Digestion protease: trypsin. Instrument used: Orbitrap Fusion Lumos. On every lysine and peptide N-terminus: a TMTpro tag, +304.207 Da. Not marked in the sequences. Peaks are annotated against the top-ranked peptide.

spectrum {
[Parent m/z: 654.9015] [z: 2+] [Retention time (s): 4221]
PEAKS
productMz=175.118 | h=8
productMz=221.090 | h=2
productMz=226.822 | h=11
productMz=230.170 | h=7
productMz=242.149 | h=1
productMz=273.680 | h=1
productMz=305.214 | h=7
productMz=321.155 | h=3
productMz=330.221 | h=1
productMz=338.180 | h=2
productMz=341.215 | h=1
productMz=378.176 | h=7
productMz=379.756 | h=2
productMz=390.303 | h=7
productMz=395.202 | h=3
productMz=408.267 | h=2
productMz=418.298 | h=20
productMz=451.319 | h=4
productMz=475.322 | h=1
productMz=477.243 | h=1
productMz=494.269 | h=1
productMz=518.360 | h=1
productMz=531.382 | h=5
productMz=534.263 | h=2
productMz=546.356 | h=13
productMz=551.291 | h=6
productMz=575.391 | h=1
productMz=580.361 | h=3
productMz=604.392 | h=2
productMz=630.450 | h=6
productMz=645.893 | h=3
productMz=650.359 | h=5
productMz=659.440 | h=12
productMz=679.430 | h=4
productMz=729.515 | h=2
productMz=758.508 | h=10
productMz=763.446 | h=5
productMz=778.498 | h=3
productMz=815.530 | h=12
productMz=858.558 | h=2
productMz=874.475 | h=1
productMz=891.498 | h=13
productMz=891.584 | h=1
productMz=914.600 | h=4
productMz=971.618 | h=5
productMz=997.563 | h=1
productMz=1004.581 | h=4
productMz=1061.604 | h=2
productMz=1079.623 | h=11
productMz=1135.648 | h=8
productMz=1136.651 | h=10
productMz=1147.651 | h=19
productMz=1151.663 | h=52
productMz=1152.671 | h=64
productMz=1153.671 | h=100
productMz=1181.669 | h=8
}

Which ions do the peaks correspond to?
175.12 = y1, 305.21 = tag ion, 321.16 = y2-NH3, 338.18 = y2, 341.22 = internal QLV, 378.18 = y3-NH3, 390.30 = a1, 395.20 = y3, 418.30 = b1, 477.24 = y4-NH3, 494.27 = y4, 518.36 = a2, 534.26 = y5-NH3, 546.36 = b2, 551.29 = y5, 645.89 = precursor-H2O++, 650.36 = y6, 659.44 = b3, 758.51 = b4, 763.45 = y7, 815.53 = b5, 874.48 = y8-NH3, 891.50 = y8, 914.60 = b6, 971.62 = b7

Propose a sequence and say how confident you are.
LQLVGVGYR, 99%